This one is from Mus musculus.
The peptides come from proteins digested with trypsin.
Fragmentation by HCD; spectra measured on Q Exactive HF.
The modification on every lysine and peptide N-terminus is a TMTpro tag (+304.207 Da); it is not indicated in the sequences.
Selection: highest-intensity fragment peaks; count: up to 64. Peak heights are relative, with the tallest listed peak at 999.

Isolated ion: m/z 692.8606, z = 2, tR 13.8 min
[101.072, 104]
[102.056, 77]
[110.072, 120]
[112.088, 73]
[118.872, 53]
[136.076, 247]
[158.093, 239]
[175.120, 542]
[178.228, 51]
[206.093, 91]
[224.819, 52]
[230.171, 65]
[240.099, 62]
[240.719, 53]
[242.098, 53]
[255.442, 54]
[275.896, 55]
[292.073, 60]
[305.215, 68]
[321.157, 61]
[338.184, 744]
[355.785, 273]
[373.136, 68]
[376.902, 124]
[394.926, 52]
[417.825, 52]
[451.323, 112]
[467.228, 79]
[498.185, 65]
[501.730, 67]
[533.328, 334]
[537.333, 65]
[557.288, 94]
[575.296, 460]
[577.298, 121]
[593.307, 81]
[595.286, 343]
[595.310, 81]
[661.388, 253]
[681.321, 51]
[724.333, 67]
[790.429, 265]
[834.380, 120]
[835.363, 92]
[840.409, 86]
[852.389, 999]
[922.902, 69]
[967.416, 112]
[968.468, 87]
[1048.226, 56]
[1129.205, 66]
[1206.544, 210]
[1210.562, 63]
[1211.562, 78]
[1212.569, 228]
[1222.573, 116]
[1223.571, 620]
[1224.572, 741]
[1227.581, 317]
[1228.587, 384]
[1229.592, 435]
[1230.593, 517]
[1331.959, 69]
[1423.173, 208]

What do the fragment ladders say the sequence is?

Precursor m/z = 692.8606, charge = 2+, neutral mass = 1383.707 Da.

y ions, from the C-terminus, starting at water plus a proton (19.018):
y1 175.120: +156.102 = R
y2 338.184: +163.064 = Y
y3 467.228: +129.044 = E
y4 595.286: +128.058 = Q
y5 724.333: +129.047 = E
y6 852.389: +128.056 = Q
y7 967.416: +115.027 = D
Mass difference, last y ion to MH+: 417.30 = L/I with the terminal +304.21

b series, N-terminal end first, starting from the mass of a proton (1.007):
b2 533.328: +532.321 = a gap (could be D + L/I, or E + V, after taking off the terminal +304.21, in either order)
b3 661.388: +128.060 = Q
b4 790.429: +129.041 = E

The peptide assignment is LDQEQEYR, for which the calculated mass is 1383.695 Da. Caveat: nothing in these steps tells L from I.

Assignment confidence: 99%
Assignments: 101.072 Q immonium; 102.056 E immonium; 112.088 R-NH3 immonium; 136.076 Y immonium; 158.093 y1-NH3; 175.120 y1; 305.215 intact tag; 321.157 y2-NH3; 338.184 y2; 373.136 internal DQE; 467.228 y3; 533.328 b2; 595.286 y4; 661.388 b3; 724.333 y5; 790.429 b4; 834.380 y6-H2O; 835.363 y6-NH3; 852.389 y6; 967.416 y7